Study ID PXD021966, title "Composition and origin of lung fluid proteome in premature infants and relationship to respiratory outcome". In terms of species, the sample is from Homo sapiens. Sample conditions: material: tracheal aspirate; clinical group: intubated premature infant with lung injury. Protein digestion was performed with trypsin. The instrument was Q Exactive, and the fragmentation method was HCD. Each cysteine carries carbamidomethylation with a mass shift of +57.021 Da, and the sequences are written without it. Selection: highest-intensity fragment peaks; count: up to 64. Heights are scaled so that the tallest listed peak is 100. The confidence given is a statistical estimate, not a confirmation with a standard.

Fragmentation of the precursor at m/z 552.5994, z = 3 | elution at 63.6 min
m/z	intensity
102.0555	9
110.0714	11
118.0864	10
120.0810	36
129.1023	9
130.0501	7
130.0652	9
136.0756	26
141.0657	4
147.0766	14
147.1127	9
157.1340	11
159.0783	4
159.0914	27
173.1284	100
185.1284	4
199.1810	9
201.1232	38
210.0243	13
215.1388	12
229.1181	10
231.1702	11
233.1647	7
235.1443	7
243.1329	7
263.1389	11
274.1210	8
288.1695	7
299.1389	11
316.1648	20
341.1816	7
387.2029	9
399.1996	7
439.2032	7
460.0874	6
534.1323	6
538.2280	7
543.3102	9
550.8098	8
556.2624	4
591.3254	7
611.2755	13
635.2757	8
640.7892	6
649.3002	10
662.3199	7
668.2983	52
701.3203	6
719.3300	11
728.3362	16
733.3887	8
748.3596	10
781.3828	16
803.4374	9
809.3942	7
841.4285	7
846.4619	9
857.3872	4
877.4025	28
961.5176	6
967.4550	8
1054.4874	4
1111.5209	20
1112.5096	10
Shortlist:
1. SLGTWGSWIGPDHDK (almost certain)
Monoisotopic mass: 1654.7740 Da
Error: +1.4 ppm
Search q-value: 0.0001
Protein: Glucosidase 2 subunit beta (PRKCSH, P14314)
Residues whose order the peaks leave open: S1-L2, G3-T4, P11-D12, H13-D14
What each peak is:
147.1127 y1
399.1996 y3
611.2755 y5
668.2983 y6
781.3828 y7
967.4550 y8
1054.4874 y9
1111.5209 y10
556.2624 y10^2
649.3002 y11^2
728.3362 y13^2
201.1232 b2
129.1023 y1-H2O
640.7892 y11-NH3^2
719.3300 y13-H2O^2
341.1816 b4-H2O
857.3872 b8-H2O
173.1284 a2
387.2029 SWI internal
110.0714 Imm-H
159.0914 Imm-W